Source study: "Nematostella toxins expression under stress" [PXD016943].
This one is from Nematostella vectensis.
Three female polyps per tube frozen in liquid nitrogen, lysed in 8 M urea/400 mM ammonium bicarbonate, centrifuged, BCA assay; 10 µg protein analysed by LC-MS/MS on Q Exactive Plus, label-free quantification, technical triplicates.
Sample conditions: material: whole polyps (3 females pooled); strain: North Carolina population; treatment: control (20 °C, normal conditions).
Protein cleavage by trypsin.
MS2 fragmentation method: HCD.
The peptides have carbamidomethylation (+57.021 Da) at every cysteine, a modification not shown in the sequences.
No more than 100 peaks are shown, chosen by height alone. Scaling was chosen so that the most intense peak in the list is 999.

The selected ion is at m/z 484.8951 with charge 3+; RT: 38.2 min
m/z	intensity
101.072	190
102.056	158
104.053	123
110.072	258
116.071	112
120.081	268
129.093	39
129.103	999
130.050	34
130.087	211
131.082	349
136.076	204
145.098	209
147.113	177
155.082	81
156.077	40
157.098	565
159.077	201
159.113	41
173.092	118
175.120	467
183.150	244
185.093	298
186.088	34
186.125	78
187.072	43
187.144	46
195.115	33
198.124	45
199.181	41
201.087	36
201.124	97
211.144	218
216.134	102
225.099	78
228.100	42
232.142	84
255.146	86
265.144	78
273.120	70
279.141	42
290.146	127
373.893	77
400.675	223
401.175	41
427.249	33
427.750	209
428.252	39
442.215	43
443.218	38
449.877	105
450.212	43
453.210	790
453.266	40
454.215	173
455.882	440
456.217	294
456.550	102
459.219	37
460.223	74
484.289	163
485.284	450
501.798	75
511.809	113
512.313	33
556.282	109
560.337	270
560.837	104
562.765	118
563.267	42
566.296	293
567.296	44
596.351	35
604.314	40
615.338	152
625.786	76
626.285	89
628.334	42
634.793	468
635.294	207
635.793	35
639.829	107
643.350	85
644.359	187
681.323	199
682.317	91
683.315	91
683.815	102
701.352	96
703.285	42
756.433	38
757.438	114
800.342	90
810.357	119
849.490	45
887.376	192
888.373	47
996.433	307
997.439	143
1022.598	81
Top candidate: SPGSKGEEDIYDR - very strong
Chemical formula: C60H93N17O25; Calculated mass: 1451.6529 Da; Explained intensity: 43%; Bond coverage: 10 of 12; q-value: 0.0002; Species: Nematostella vectensis
Assigned peaks: 102.056 E immonium, 136.076 Y immonium, 157.098 a2, 175.120 y1, 185.093 b2, 273.120 y2-NH3, 290.146 y2, 453.210 y3, 454.215 y3 iso1, 455.882 y12^3+, 456.217 y12^3+ iso1, 456.550 y12^3+ iso2, 562.765 y9^2+, 563.267 y9^2+ iso1, 566.296 y4, 567.296 y4 iso1, 625.786 y11-H2O^2+, 626.285 b7-NH3, 634.793 y11^2+, 635.294 y11^2+ iso1, 635.793 y11^2+ iso2, 681.323 y5, 683.315 y12^2+, 683.815 y12^2+ iso1, 810.357 y6, 887.376 b9, 888.373 b9 iso1, 996.433 y8, 997.439 y8 iso1